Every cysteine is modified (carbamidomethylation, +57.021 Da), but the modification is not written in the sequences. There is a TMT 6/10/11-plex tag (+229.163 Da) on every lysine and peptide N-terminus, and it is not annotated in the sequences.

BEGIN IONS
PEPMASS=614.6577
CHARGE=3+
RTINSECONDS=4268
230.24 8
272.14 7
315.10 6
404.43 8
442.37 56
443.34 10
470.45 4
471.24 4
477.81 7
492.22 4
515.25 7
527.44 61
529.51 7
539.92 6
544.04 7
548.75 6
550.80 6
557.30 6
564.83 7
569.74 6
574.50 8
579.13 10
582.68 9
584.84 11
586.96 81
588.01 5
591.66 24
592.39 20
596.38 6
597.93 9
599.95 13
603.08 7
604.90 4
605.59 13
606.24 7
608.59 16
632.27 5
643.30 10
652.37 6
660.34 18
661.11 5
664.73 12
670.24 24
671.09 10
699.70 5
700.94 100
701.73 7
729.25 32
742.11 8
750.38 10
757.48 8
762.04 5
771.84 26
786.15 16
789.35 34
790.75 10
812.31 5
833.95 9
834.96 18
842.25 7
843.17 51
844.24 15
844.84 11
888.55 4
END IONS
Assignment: LTSEEVFDLDGIPR and a sodium ion in place of a proton (+21.982 Da), position not fixed by the fragments
Conf.: 0.90
Protein: Serine/threonine-protein phosphatase 2B catalytic subunit beta isoform (PPP3CB, P16298)
Protein's organism: Homo sapiens
Measured neutral mass: 1840.951 Da
Peak identities: y2 (272.14), y7++ (404.43), y4 (442.37), y4 M+1 (443.34), y8++ (477.81), y9++ (527.44), y5 (557.30), b8++ (586.96), y10++ (591.66), b9++ (643.30), y6-H2O (652.37), b4 (660.34), y6 (670.24), y6 M+1 (671.09), b10++ (700.94), b11++ (729.25), y13++ (750.38), b12++ (786.15), b5 (789.35), b6 (888.55)

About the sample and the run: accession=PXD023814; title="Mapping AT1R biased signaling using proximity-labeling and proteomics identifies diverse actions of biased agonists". In terms of species, the sample is from Homo sapiens. Sample conditions: material: cells (streptavidin-enriched proximity-labeled proteins); genotype: doxycycline-inducible AT1R-APEX overexpression; extract: biotin-streptavidin enrichment; method: TMT multiplexed labeling, Orbitrap. The proteins underwent trypsin digestion. Fragmentation: CID. Fragment m/z values are accurate only to about 0.5.